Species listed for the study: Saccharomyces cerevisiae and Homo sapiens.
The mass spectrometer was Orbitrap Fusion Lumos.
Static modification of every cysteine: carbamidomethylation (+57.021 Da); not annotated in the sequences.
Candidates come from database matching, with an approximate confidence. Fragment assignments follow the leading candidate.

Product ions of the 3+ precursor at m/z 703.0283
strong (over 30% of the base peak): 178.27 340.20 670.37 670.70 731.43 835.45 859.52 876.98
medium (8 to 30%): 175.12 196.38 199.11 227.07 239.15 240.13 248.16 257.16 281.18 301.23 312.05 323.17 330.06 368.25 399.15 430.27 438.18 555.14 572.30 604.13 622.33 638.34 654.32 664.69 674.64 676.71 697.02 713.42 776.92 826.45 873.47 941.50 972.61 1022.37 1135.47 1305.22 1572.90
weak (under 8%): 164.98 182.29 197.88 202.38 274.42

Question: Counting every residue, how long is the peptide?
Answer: 17 residues in total.

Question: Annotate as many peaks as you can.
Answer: 248.16 is y2; 731.43 is y6; 859.52 is y7; 430.27 is y7++; 972.61 is y8; 835.45 is y14++; 257.16 is b2; 438.18 is b3; 1135.47 is b9; 713.42 is y6-H2O; 826.45 is y14-H2O++; 876.98 is y15-H3PO4++; 239.15 is b2-H2O; 240.13 is b2-NH3; 340.20 is b3-H3PO4; 670.37 is p-H3PO4+++; 697.02 is p-H2O+++; 670.70 is p-H3PO4+++ isotope

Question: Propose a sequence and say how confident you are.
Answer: KQT(ph)PENEDLLKELQLTK
Match confidence: 99%
Also possible: -